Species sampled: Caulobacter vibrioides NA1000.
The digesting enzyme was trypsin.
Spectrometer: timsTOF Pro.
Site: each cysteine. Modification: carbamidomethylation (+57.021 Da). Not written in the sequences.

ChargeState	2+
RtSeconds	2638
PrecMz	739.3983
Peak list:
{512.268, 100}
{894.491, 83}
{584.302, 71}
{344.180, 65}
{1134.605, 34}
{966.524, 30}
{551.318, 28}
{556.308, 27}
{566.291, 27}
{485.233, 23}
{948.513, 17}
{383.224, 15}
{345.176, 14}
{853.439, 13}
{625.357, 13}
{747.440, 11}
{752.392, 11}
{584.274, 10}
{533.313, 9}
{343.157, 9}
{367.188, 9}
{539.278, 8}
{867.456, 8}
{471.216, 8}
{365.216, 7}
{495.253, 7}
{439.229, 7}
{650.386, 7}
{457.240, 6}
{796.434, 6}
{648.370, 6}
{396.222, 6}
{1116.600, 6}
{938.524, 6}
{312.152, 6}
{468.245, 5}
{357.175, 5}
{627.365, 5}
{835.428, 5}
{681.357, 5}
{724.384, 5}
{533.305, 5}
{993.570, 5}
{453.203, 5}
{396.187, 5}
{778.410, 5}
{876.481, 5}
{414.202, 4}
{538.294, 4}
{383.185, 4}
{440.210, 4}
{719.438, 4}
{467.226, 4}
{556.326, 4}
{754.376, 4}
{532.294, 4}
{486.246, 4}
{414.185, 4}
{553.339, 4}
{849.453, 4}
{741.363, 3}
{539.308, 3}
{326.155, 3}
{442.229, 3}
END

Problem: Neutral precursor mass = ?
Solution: 1476.782 Da, i.e. (m/z − 1.00728) × 2.

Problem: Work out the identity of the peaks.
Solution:
mz,ion
344.18,y3+
512.27,y5+
625.36,y6+
894.49,y9+
993.57,y10+
343.16,b4+
414.20,b5+
485.23,b6+
584.30,b7+
681.36,b8+
752.39,b9+
853.44,b10+
966.52,b11+
1134.61,b13+
876.48,y9-H2O+
396.19,b5-H2O+
467.23,b6-H2O+
566.29,b7-H2O+
835.43,b10-H2O+
948.51,b11-H2O+
1116.60,b13-H2O+
457.24,a6+
556.31,a7+
938.52,a11+
357.18,int(LGDA)
365.22,int(PAPV)
551.32,int(PATIPA)

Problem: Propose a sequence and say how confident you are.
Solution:
* GLGDAAVPATIPAPVE (prob. 0.99)

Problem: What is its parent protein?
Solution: Large ribosomal subunit protein bL21 (rplU, Q9ABB2), residues 128 to 143.

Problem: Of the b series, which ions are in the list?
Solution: b4, b5, b6, b7, b8, b9, b10, b11 and b13.